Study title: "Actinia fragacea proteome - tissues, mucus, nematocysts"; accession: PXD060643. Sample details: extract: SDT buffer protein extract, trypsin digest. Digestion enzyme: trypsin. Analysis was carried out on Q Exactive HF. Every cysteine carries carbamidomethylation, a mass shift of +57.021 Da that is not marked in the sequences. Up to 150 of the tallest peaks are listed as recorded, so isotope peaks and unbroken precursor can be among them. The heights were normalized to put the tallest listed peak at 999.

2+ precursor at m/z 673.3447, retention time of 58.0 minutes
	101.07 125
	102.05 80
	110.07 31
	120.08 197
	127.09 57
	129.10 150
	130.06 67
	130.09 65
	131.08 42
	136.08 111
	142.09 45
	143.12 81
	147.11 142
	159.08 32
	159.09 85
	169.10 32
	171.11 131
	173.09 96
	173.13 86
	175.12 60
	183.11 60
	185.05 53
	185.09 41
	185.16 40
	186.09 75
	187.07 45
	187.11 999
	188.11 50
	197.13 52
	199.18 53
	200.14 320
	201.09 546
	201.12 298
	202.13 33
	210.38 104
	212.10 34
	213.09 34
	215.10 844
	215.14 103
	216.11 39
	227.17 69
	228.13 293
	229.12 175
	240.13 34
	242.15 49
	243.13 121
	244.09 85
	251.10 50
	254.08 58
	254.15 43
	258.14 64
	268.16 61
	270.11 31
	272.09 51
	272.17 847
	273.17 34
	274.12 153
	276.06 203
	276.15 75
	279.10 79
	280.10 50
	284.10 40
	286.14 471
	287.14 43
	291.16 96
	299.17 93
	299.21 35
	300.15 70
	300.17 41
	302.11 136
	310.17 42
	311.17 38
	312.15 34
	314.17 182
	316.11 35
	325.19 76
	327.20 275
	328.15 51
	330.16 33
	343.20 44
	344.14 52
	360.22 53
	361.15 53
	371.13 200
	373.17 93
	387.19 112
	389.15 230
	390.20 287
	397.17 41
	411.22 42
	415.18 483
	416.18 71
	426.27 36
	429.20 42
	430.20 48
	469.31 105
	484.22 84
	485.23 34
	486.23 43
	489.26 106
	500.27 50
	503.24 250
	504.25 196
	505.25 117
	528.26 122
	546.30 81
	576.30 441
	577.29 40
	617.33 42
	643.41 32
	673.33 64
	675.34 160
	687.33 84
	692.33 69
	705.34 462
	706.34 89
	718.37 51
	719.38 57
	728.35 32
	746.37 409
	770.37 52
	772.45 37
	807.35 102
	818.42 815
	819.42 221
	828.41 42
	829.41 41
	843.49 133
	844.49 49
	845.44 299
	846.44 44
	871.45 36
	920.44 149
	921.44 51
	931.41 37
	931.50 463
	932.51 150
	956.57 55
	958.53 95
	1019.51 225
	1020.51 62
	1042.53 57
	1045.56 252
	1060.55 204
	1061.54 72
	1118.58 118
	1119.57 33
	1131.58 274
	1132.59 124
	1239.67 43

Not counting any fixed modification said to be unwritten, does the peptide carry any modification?
No reportable modification.

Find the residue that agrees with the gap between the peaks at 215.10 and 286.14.
The gap is 71.04, which matches alanine (A), residue mass 71.04.

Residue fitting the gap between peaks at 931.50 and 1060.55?
Observed difference: 129.05. Matching residue: glutamate (E). Residue mass: 129.04.

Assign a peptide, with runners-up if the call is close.
DVAEIIESVNEK
Confidence in the match: 99%

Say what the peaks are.
imm(E) at 102.05; y1-H2O at 129.10; y1-NH3 at 130.09; y1 at 147.11; a2 at 187.11; a2 isotope at 188.11; b2 at 215.10; b2 isotope at 216.11; a3 at 258.14; y2 at 276.15; b3 at 286.14; b3 isotope at 287.14; int VAE at 300.15; int IES-H2O at 312.15; int AEI at 314.17; int IES at 330.16; y3-NH3 at 373.17; a4 at 387.19; y3 at 390.20; b4-H2O at 397.17; b4 at 415.18; b4 isotope at 416.18; y4 at 489.26; a5 at 500.27; b5 at 528.26; y5 at 576.30; y5 isotope at 577.29; y6-H2O at 687.33; y6 at 705.34; y6 isotope at 706.34; y7 at 818.42; y7 isotope at 819.42; y8 at 931.50; y8 isotope at 932.51; y9-H2O at 1042.53; y9 at 1060.55; y9 isotope at 1061.54; y10 at 1131.58; y10 isotope at 1132.59

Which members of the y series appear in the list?
y1, y2, y3, y4, y5, y6, y7, y8, y9 and y10.

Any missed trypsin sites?
The peptide contains none.

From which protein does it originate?
Metalloendopeptidase (LOC116288656, A0A6P8H7W8, Actinia tenebrosa), residues 39 to 50; it is shared, with other genes numbering 1.